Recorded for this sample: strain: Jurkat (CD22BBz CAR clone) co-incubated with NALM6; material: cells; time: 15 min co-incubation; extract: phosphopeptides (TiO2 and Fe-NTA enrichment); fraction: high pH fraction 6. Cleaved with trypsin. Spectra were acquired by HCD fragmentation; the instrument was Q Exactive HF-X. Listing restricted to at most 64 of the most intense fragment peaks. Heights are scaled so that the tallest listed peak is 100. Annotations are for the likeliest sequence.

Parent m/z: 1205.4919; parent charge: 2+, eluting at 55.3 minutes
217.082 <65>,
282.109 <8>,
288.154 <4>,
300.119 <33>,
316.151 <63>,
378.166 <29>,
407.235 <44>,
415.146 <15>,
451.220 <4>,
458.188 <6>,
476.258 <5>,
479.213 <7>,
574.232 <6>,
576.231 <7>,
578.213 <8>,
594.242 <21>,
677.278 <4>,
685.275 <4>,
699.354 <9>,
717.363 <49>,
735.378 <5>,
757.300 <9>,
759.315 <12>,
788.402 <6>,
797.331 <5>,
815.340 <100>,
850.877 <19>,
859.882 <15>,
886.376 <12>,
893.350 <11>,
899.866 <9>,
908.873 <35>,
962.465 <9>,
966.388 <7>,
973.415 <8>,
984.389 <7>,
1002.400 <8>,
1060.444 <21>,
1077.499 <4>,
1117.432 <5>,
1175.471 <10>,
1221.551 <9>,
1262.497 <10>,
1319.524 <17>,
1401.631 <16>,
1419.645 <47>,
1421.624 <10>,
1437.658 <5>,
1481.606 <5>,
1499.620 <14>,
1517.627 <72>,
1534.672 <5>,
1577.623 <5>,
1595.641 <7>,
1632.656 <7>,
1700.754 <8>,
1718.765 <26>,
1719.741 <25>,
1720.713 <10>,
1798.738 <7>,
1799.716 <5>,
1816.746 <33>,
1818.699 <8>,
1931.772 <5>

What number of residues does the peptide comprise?
It has 23 residues.

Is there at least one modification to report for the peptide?
Modified: yes (phosphorylation on S20 and a heavy SILAC label on R23).

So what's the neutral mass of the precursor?
2408.969 Da, found by subtracting 1.00728 from the m/z and multiplying the difference by 2.

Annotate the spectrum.
y3 at 407.235 | y4 at 574.232 | y7 at 815.340 | y8 at 886.376 | y9 at 973.415 | y10 at 1060.444 | y11 at 1175.471 | y12 at 1262.497 | y13 at 1319.524 | y15 at 1517.627 | y15²⁺ at 759.315 | y16 at 1632.656 | y18 at 1816.746 | y18²⁺ at 908.873 | y19 at 1931.772 | y19²⁺ at 966.388 | b2 at 217.082 | b3 at 316.151 | b4 at 479.213 | b5 at 594.242 | b8 at 893.350 | b16 at 1595.641 | y4-H3PO4 at 476.258 | y7-H3PO4 at 717.363 | y7-H2O at 797.331 | y8-H3PO4 at 788.402 | y10-H3PO4 at 962.465 | y11-H3PO4 at 1077.499 | y13-H3PO4 at 1221.551 | y15-H3PO4 at 1419.645 | y15-H2O at 1499.620 | y16-H3PO4 at 1534.672 | y18-H3PO4 at 1718.765 | y18-H2O at 1798.738 | y18-NH3 at 1799.716 | y18-H3PO4²⁺ at 859.882 | y18-H2O²⁺ at 899.866 | b5-H2O at 576.231 | b16-H2O at 1577.623 | a3 at 288.154 | a4 at 451.220 | int(DPS-H2O) at 282.109 | int(DPS) at 300.119 | int(VYD) at 378.166 | int(DPSD) at 415.146 | int(PTGSD) at 458.188

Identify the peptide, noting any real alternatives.
SEVYDPSDPTGSDSSAPGSS[+79.9663]PER[+6.0201]
ID confidence: 0.99

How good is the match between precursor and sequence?
Using the theoretical m/z of 1205.4867, one obtains an error of +4.3 ppm.

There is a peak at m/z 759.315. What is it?
That peak, m/z 759.315, is y15²⁺: the last 15 residues (PTGSDSSAPGSSPER), charge 2+.

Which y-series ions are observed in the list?
y3, y4, y7, y8, y9, y10, y11, y12, y13, y15, y16, y18 and y19.